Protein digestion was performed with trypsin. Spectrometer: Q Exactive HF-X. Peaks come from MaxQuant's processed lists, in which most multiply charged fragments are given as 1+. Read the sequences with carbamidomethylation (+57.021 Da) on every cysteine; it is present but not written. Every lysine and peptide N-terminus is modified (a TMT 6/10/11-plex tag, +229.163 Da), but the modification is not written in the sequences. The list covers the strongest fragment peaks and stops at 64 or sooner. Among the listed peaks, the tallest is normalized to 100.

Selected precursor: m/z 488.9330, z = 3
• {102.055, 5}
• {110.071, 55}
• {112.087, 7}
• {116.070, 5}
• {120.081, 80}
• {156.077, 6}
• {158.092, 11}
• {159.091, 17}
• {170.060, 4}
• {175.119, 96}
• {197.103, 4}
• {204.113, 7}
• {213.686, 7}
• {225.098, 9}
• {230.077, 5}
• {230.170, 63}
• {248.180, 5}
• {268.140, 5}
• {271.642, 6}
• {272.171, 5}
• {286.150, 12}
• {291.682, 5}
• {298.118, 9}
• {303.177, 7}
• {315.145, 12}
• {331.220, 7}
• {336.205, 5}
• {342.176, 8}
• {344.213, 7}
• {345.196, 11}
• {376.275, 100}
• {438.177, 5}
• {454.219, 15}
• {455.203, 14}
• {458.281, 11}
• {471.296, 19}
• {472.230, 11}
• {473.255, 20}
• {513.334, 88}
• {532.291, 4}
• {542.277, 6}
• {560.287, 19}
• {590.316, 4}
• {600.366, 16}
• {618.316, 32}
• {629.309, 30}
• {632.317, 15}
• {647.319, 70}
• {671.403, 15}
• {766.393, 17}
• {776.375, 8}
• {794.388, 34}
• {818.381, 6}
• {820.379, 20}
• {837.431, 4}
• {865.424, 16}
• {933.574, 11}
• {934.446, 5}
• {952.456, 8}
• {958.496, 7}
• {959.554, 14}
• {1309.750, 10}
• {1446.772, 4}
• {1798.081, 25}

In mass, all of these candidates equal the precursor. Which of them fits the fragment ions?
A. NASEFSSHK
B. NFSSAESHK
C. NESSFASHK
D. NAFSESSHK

Candidate C.

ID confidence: 0.99
What each peak is: 376.275 (y1), 513.334 (y2), 600.366 (y3), 671.403 (y4), 336.205 (y4 2+), 344.213 (b1), 473.255 (b2), 560.287 (b3), 647.319 (b4), 794.388 (b5), 865.424 (b6), 952.456 (b7), 291.682 (y3-H2O 2+), 542.277 (b3-H2O), 629.309 (b4-H2O), 776.375 (b5-H2O), 934.446 (b7-H2O), 532.291 (a3), 766.393 (a5), 837.431 (a6), 197.103 (int. SH-CO), 225.098 (int. SH), 102.055 (imm E), 110.071 (imm H), 120.081 (imm F), 230.170 (intact tag)